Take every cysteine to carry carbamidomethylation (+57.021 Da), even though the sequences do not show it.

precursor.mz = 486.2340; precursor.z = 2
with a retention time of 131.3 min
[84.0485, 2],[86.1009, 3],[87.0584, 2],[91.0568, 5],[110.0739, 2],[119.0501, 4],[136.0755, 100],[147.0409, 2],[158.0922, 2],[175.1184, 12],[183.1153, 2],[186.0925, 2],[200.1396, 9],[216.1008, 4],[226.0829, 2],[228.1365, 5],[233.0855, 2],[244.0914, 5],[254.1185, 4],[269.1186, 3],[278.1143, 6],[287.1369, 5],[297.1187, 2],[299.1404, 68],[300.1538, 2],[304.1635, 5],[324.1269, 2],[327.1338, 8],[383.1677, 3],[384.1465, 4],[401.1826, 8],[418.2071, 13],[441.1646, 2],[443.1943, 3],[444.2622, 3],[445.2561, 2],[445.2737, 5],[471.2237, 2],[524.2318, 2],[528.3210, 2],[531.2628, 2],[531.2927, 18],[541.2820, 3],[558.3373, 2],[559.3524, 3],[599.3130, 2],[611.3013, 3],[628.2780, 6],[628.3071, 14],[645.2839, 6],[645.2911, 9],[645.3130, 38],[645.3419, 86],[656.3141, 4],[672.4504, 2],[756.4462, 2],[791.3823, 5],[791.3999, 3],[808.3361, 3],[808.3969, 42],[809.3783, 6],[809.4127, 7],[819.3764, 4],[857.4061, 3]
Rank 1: YYNLNER, 99%
Precursor error: +2.7 ppm
Explained intensity: 72%
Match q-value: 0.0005
Measured neutral mass: 970.453 Da
Order taken from the database: none
Assigned peaks: 87.0584 imm. N; 136.0755 imm. Y; 158.0922 y1-NH3; 175.1184 y1; 200.1396 NL-CO internal; 216.1008 NE-CO internal; 226.0829 NE-H2O internal; 228.1365 NL internal; 244.0914 NE internal; 278.1143 YN internal; 287.1369 y2-NH3; 299.1404 a2; 304.1635 y2; 327.1338 b2; 401.1826 y3-NH3; 418.2071 y3; 471.2237 NLNE internal; 531.2927 y4; 628.3071 y5-NH3; 645.3419 y5; 791.3823 y6-NH3; 808.3969 y6; 809.4127 y6 13C

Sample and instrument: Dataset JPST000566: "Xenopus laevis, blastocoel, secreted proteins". The sample originates from Xenopus laevis. Enzymatic digestion was performed using trypsin.